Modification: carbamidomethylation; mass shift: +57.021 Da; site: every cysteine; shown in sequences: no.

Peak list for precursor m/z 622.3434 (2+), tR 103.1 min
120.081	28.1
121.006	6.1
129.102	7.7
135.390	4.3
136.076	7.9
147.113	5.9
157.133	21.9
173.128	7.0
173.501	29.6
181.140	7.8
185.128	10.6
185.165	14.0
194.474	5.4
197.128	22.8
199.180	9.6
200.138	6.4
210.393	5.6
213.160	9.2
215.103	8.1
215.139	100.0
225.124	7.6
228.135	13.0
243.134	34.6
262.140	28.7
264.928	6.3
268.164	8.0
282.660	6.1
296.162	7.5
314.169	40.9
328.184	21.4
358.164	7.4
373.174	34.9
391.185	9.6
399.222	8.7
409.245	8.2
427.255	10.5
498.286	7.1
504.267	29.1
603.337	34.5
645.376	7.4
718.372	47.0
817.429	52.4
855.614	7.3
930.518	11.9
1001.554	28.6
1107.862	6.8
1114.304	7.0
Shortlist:
1. ELALVDVIEDK (possible, 50%)
2. ELALVDVLEDK (possible, 50%)
Measured neutral mass: 1242.672 Da
Fragment matches for the first candidate:
| m/z | ion |
|---|---|
| 129.102 | y1-H2O |
| 147.113 | y1 |
| 157.133 | internal LA-CO |
| 185.128 | internal LA |
| 185.165 | internal LV-CO |
| 213.160 | internal LV |
| 215.103 | internal VD |
| 215.139 | a2 |
| 225.124 | b2-H2O |
| 243.134 | b2 |
| 262.140 | y2 |
| 296.162 | b3-H2O |
| 314.169 | b3 |
| 328.184 | internal LVD |
| 358.164 | internal IED |
| 373.174 | y3-H2O |
| 391.185 | y3 |
| 399.222 | internal ALVD |
| 409.245 | b4-H2O |
| 427.255 | b4 |
| 504.267 | y4 |
| 603.337 | y5 |
| 718.372 | y6 |
| 817.429 | y7 |
| 930.518 | y8 |
| 1001.554 | y9 |

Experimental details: The origin of the sample is Homo sapiens. Fragmentation method: HCD.